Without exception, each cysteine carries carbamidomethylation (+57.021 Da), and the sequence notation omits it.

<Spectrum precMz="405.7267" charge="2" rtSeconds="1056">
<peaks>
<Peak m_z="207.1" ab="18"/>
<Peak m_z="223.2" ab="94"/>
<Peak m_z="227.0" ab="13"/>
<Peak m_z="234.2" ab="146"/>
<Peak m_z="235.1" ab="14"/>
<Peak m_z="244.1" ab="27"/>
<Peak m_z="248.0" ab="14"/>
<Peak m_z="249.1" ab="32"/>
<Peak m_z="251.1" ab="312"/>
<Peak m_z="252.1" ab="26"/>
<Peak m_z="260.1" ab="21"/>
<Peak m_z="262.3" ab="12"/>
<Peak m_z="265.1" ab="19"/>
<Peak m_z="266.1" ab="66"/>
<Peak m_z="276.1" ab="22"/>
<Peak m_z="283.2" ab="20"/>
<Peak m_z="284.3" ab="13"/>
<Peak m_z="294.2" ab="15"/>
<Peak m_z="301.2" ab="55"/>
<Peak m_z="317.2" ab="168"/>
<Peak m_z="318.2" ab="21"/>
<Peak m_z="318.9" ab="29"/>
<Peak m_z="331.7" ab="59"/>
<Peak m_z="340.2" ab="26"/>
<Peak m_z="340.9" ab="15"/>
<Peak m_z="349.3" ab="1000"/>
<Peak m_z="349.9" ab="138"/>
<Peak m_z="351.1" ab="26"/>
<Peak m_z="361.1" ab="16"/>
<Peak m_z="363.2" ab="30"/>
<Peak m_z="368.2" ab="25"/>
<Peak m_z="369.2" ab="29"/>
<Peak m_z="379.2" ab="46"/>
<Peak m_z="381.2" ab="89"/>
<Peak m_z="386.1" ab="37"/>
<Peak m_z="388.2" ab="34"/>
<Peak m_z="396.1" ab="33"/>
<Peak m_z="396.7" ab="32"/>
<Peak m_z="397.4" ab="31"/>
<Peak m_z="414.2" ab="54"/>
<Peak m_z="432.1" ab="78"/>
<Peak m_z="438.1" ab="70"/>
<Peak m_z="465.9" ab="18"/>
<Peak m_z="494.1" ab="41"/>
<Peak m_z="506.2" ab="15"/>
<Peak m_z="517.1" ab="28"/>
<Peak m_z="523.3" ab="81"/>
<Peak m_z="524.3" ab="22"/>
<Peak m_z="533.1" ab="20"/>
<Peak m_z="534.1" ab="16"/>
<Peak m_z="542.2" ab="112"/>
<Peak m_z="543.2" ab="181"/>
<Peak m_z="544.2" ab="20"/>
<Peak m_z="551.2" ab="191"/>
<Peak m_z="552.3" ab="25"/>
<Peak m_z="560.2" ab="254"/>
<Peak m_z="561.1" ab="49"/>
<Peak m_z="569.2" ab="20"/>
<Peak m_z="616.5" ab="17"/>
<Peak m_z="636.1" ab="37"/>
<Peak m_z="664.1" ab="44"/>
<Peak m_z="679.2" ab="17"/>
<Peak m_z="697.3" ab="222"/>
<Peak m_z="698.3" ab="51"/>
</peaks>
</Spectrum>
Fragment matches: 260.1 (y2) | 317.2 (y3) | 432.1 (y4) | 560.2 (y5) | 697.3 (y6) | 349.3 (y6^2) | 251.1 (b2) | 379.2 (b3) | 494.1 (b4) | 551.2 (b5) | 414.2 (y4-H2O) | 542.2 (y5-H2O) | 543.2 (y5-NH3) | 533.1 (b5-H2O) | 223.2 (a2) | 544.2 (y5-NH3+i) | 552.3 (b5+i) | 561.1 (y5+i) | 698.3 (y6+i)
Proposed peptide: IHQDGIK [0.99]
Calculated monoisotopic mass: 809.4396 Da
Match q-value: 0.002
Protein match: 4-deoxy-L-threo-5-hexosulose-uronate ketol-isomerase (kduI, P50843)
Protein positions: 164-170
Taxon: Bacillus subtilis
Measured neutral mass: 809.439 Da
Peptide ends: one end was not made by the enzyme

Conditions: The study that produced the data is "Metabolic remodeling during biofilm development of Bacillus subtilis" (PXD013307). The sample was sourced from Bacillus subtilis subsp. subtilis NCIB 3610 = ATCC 6051 = DSM 10. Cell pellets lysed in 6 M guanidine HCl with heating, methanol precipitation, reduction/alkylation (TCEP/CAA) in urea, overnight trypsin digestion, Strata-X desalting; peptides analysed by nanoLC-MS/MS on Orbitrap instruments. Recorded for this sample: strain: NCIB 3610; material: pellicle biofilm cells; time: 28 h. The protein sample was treated with trypsin for digestion. Fragmentation | HCD. Expect fragment mass errors of up to 0.5 m/z.